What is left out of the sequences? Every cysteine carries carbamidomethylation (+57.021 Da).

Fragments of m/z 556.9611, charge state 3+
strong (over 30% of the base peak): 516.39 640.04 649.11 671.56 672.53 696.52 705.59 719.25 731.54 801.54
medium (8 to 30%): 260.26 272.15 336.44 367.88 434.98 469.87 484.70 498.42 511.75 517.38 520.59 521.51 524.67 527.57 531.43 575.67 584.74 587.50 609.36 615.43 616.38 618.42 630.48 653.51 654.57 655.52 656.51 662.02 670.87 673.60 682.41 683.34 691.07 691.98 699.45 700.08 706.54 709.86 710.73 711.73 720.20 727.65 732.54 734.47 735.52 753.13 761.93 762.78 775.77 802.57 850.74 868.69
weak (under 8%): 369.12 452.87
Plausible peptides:
- RDPFVGEHTEQILK - 99%
Intensity explained: 43%
Annotation: 260.26: y2, 272.15: b2, 434.98: y7 2+, 469.87: b8 2+, 516.39: b4, 517.38: b4 isotope, 520.59: b9 2+, 615.43: b5, 616.38: b5 isotope, 630.48: y5, 640.04: b11-H2O 2+, 649.11: b11 2+, 696.52: b12-H2O 2+, 699.45: y12 2+, 705.59: b12 2+, 731.54: y6, 732.54: y6 isotope, 761.93: b13 2+, 801.54: b7, 802.57: b7 isotope

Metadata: Organism: Ovis aries. Sample details: strain: Ile-de-France; material: granulosa cells from preovulatory follicles; fraction: gel band 1. Protein digestion was performed with trypsin. Source instrument: LTQ Orbitrap Velos. Fragments were measured at unit resolution, so match them within 0.5 m/z.